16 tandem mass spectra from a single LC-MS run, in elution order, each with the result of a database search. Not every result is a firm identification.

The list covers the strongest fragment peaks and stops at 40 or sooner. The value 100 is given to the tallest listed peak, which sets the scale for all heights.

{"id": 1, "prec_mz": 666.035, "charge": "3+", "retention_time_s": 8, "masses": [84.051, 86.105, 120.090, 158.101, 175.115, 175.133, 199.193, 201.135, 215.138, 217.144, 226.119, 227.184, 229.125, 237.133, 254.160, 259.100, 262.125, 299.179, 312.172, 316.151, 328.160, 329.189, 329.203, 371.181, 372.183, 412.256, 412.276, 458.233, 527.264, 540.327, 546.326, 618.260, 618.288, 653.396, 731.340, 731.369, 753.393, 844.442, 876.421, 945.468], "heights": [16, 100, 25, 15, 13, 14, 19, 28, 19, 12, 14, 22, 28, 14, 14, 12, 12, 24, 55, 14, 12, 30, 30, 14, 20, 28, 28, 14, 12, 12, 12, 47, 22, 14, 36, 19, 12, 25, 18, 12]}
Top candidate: ILNALQGLDLTIIC(cam)EPGR (highly likely, 90%)
PTMs: carbamidomethylation on C14; Explained intensity: 31%; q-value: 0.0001; Neutral mass: 1995.083 Da; Order not fixed by the main ion series: I1-A4, L5-Q6, G7-L10, P16-G17
Fragment assignments:
312.172,y3-NH3
618.260,y5
731.340,y6
329.189,y3
412.256,b4
844.442,y7
653.396,b6
458.233,y4
175.115,y1
945.468,y8

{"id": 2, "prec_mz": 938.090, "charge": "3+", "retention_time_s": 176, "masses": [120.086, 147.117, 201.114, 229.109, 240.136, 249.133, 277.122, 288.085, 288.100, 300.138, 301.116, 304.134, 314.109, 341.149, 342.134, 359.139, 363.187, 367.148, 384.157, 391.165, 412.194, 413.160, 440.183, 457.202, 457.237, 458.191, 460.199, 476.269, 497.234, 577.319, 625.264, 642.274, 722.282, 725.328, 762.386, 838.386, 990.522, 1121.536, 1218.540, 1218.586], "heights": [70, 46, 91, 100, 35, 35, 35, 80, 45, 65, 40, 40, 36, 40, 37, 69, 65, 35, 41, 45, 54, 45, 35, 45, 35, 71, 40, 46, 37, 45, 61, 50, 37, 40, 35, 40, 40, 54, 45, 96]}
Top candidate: GDDVAVSNFEFNPMAPMIDNATLSEK (about even, 45%); alternatively GDDVAVSNFEFNPMAPMLDNATLSEK (about even, 45%)
Leucine and isoleucine cannot be told apart here.
Neutral mass: 2811.248 Da
Fragment assignments (top candidate):
1218.586,y11
288.085,b3
458.191,b5
363.187,y3
300.138,int(PMA)
1121.536,y10
476.269,y4
577.319,y5
301.116,int(DNA)
990.522,y9
440.183,b5-H2O
762.386,y7

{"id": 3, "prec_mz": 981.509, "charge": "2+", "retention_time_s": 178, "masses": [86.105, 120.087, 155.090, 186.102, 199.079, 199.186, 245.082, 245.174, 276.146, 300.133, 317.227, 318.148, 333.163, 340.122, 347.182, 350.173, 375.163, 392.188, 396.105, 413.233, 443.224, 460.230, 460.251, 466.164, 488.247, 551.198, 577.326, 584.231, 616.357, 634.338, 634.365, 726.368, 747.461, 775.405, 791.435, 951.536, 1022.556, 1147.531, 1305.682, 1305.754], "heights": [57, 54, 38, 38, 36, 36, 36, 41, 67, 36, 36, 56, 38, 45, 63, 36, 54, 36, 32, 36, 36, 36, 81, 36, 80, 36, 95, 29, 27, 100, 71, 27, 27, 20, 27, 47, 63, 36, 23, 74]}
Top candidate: EDLNNAGLIAGFIGPYGLK (highly likely, 90%)
PTMs: none; Explained intensity: 23%; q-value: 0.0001; Protein's organism: Helicobacter pylori; Neutral mass: 1961.003 Da; Order not fixed by the main ion series: E1-A6, G7-I9, G11-I13, P15-K19
Fragment assignments:
577.326,y5
1305.754,y13
634.365,y6
1022.556,y10
375.163,int(GPYG)
951.536,y9
616.357,y12-NH3²⁺

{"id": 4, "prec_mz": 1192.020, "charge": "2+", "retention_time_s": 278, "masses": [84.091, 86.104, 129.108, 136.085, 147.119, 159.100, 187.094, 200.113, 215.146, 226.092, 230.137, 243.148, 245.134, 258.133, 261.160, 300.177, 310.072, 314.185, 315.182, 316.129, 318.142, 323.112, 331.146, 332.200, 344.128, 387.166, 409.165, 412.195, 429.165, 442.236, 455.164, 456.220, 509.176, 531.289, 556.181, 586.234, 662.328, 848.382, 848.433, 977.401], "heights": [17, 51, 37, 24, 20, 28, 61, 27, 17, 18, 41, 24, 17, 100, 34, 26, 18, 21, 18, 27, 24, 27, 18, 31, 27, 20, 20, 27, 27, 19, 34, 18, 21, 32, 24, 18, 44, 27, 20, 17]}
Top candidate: AWIENNDYESLAEWMAQANK (about even, 60%); alternatively none of these (about even, 40%)
Neutral mass: 2382.025 Da
Fragment assignments:
662.328,y6
261.160,y2
531.289,y5
243.148,y2-H2O
314.185,y3-H2O

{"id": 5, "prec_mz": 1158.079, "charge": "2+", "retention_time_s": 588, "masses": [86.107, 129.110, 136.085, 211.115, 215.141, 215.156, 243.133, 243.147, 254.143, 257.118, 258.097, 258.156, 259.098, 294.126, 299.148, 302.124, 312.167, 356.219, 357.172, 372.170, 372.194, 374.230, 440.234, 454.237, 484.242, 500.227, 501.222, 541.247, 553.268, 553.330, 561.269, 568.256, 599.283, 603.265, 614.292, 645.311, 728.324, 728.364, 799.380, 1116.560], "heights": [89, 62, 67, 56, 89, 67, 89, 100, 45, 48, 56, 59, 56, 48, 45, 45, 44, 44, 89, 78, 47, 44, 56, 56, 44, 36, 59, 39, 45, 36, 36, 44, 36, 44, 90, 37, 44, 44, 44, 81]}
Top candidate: EILEELC(cam)ALKPC(cam)VLEEIEK (less likely, 30%); alternatively EILEELC(cam)ALKPC(cam)VLEELEK (less likely, 30%); alternatively none of these (about even, 40%)
Leucine and isoleucine cannot be told apart here.
Neutral mass: 2314.143 Da
Fragment assignments (top candidate):
614.292,b5
215.141,a2
243.133,b2
1116.560,y9
356.219,b3

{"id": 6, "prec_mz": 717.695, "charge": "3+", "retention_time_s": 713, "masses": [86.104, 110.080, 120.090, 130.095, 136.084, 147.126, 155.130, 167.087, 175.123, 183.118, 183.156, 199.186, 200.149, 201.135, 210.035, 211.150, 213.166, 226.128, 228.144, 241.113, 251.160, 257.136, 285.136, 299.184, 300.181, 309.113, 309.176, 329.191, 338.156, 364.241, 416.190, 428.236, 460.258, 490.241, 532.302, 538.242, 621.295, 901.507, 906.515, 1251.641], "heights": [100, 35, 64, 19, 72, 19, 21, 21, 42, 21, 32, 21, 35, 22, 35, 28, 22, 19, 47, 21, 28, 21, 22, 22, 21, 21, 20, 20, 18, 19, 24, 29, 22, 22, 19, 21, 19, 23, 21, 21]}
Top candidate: NIAGFFHLETDYIGLGIDR (about even, 60%); alternatively none of these (about even, 40%)
Neutral mass: 2150.063 Da
Fragment assignments:
460.258,y4
1251.641,y11
906.515,y8

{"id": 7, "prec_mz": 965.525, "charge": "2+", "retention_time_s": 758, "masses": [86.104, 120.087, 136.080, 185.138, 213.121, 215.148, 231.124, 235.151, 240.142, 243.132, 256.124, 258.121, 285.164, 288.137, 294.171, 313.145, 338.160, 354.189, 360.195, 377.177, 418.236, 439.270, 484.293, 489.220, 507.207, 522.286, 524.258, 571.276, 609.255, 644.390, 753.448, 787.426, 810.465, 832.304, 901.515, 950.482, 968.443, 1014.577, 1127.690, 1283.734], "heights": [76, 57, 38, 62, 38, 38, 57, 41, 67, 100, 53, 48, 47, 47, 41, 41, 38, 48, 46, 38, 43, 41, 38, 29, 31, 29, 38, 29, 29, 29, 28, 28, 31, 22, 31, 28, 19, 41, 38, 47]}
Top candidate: FTGVGGQGVLLAGEILAEAK (highly likely, 90%)
PTMs: none; Explained intensity: 14%; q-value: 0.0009; Neutral mass: 1929.035 Da; Order not fixed by the main ion series: F1-Q7, G8-L10, A12-E14, A17-K20
Fragment assignments:
288.137,b3-H2O
1283.734,y13
418.236,y4
1014.577,y10
901.515,y9
644.390,y6

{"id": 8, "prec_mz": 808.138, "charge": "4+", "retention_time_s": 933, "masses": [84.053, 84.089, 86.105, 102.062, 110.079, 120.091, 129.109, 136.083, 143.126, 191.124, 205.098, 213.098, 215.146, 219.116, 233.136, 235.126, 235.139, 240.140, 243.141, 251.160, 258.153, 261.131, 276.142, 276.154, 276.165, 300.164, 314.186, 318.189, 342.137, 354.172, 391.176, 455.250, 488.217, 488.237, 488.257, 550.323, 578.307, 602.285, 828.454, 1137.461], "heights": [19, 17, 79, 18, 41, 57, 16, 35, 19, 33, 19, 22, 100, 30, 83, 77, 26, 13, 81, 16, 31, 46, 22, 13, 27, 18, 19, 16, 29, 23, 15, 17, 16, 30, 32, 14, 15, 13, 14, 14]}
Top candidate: LEAFGLEPYLGFLHPHLTSDFENNPDEK (about even, 60%); alternatively none of these (about even, 40%)
Neutral mass: 3228.523 Da
Fragment assignments:
488.237,y4
391.176,y3
276.154,y2
602.285,y5

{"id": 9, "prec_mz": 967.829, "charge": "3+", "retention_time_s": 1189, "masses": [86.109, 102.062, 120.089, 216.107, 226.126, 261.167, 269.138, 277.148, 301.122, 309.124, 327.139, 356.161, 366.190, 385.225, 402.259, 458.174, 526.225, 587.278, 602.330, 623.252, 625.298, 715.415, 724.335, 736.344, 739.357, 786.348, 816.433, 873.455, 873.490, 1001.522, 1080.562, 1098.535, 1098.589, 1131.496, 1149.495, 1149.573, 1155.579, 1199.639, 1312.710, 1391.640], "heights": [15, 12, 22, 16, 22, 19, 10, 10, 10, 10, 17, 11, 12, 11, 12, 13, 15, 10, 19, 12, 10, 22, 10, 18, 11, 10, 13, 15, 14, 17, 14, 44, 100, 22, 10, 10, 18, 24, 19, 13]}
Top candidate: IFESQMLNGEIEVVLTPQGTLAENLR (highly likely, 90%)
PTMs: none; Explained intensity: 44%; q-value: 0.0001; Protein's organism: Helicobacter pylori; Neutral mass: 2900.465 Da; Order not fixed by the main ion series: I1-M6, L7-E12, G19-T20, A22-R26
Fragment assignments:
1098.589,y10
1199.639,y11
715.415,y6
1131.496,b10-H2O
602.330,y5
1312.710,y12
736.344,b6
1001.522,y9
873.490,y8
1080.562,y10-H2O
1391.640,b12
385.225,y3-NH3
587.278,b5-H2O

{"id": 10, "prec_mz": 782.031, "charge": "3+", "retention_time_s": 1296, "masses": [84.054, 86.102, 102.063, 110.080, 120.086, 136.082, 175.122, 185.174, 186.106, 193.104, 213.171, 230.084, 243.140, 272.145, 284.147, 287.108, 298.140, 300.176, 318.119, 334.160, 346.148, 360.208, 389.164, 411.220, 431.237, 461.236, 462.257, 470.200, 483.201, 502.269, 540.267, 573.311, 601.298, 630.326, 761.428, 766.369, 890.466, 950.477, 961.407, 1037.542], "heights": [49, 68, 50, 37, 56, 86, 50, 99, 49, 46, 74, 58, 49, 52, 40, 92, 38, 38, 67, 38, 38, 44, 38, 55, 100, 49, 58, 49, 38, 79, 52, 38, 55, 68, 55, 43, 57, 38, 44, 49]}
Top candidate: VLADMAMNDM(ox)QAFESVLESVK (highly likely, 85%); alternatively none of these (less likely, 15%)
PTMs: oxidation on M10; Explained intensity: 15%; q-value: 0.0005; Protein's organism: Helicobacter pylori; Neutral mass: 2343.071 Da; Order not fixed by the main ion series: V1-A6, M7-D9, M10-A12, S15-L17, E18-K21
Fragment assignments:
462.257,y4
890.466,y8
761.428,y7
601.298,b6
1037.542,y9
961.407,b9

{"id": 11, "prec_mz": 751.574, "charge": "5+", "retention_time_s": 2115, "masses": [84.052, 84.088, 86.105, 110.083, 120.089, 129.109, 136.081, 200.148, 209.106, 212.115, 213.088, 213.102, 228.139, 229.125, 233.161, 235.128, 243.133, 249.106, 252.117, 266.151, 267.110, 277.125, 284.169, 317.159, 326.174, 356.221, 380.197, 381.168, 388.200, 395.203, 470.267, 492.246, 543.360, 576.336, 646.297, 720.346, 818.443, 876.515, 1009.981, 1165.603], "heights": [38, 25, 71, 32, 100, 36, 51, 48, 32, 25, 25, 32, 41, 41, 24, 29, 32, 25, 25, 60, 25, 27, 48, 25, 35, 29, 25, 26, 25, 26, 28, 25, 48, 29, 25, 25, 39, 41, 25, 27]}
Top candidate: SKFEVVAHFINHAYYPDLVMAGEMFANEPSVIK (about even, 50%); alternatively none of these (about even, 50%)
Neutral mass: 3752.834 Da
Fragment assignments:
543.360,y5
1009.981,b17²⁺
492.246,b4

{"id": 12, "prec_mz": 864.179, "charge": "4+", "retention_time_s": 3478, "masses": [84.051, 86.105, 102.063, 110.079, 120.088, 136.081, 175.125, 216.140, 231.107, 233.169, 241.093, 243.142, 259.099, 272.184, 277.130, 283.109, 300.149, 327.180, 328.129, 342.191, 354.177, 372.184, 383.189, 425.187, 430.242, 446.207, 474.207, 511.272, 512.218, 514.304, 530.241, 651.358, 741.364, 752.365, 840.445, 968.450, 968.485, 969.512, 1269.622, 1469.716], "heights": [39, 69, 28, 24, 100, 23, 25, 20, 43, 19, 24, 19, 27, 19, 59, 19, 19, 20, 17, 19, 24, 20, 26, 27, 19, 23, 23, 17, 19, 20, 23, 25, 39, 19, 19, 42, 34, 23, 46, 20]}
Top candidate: EELFEIDTALLHGVC(cam)GISSLGMIGAVSSHASPR (about even, 60%); alternatively none of these (about even, 40%)
Neutral mass: 3452.687 Da
Fragment assignments:
1269.622,y13
741.364,y7
968.485,y10
372.184,b3
430.242,y4
840.445,y8

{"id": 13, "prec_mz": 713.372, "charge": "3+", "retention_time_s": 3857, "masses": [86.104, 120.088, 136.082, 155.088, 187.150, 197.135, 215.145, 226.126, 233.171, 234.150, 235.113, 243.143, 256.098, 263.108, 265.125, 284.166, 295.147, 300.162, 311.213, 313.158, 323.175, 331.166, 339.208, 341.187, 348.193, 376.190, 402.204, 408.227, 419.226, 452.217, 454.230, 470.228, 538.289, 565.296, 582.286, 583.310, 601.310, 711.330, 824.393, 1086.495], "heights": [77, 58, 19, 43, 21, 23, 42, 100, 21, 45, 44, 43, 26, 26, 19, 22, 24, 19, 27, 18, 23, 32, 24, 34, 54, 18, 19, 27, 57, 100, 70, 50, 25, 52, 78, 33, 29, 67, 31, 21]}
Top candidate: EGSLTLIPGALDFLEYANSK (highly likely, 90%)
PTMs: none; Explained intensity: 34%; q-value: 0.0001; Neutral mass: 2137.094 Da; Order not fixed by the main ion series: E1-L6, I7-L11, D12-L14, N18-K20
Fragment assignments:
582.286,y5
454.230,int(PGALD)
711.330,y6
419.226,y4
348.193,y3
470.228,b5-H2O
583.310,b6-H2O
331.166,y3-NH3
601.310,b6
256.098,b3-H2O
1086.495,y9
402.204,y4-NH3

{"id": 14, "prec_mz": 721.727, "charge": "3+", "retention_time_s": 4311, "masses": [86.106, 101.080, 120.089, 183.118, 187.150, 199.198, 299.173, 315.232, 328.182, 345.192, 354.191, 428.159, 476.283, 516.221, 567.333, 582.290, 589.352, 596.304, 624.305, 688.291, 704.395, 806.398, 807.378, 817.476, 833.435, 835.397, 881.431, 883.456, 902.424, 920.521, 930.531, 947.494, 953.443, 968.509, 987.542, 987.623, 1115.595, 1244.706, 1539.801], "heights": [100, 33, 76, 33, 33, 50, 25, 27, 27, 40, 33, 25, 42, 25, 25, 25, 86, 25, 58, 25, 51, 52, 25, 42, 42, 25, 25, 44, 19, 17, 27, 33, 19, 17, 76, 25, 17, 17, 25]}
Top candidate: KNEVTSFIEQGLLDLSITR (highly likely, 90%)
PTMs: none; Explained intensity: 13%; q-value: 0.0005; Protein's organism: Helicobacter pylori; Neutral mass: 2162.159 Da; Order not fixed by the main ion series: K1-F7, I8-L12, D14-L15, S16-R19
Fragment assignments:
806.398,b7
704.395,y6
476.283,y4
817.476,y7

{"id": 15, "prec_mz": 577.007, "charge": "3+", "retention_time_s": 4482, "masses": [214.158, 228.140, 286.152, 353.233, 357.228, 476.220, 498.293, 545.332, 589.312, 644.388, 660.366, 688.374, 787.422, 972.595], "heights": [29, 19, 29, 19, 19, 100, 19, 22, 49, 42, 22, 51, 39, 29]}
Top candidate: GRFDIVVANIVADVIK (highly likely, 90%)
PTMs: none; Explained intensity: 60%; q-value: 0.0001; Protein's organism: Helicobacter pylori; Neutral mass: 1727.999 Da; Order not fixed by the main ion series: G1-D4, V7-I10, A12-K16
Fragment assignments:
476.220,b4
688.374,b6
589.312,b5
644.388,y6
286.152,b5-H2O²⁺
545.332,y5

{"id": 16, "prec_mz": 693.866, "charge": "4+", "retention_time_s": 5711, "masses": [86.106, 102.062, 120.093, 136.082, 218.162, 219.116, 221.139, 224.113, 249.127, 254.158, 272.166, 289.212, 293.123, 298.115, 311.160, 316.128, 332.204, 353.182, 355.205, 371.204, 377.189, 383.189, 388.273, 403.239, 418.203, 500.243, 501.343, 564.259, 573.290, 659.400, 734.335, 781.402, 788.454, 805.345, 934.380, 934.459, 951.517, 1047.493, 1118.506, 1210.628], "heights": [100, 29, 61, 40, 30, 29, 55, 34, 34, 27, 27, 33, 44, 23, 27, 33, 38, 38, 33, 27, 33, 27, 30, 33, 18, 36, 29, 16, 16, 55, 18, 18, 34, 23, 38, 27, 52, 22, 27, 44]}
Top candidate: TFQLEDAEIAIFALGTTYESAIVAAK (highly likely, 90%)
PTMs: none; Explained intensity: 26%; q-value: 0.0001; Neutral mass: 2771.435 Da; Order not fixed by the main ion series: T1-F2, L4-D6, A7-I9, A10-L14, G15-T17, S20-A21, I22-K26
Fragment assignments:
659.400,y7
951.517,y9
1210.628,y12
249.127,b2
788.454,y8
377.189,b3
501.343,y5
272.166,y3-NH3
1047.493,b9
734.335,b6

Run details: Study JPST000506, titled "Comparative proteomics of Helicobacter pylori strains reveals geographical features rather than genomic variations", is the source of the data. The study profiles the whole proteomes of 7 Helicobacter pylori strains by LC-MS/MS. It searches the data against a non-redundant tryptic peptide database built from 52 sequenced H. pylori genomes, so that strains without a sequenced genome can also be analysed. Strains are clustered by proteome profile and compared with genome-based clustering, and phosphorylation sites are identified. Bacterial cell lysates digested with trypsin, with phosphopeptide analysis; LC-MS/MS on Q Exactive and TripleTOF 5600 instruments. Sample conditions: organism: Helicobacter pylori. Peptides were produced with trypsin as the protease.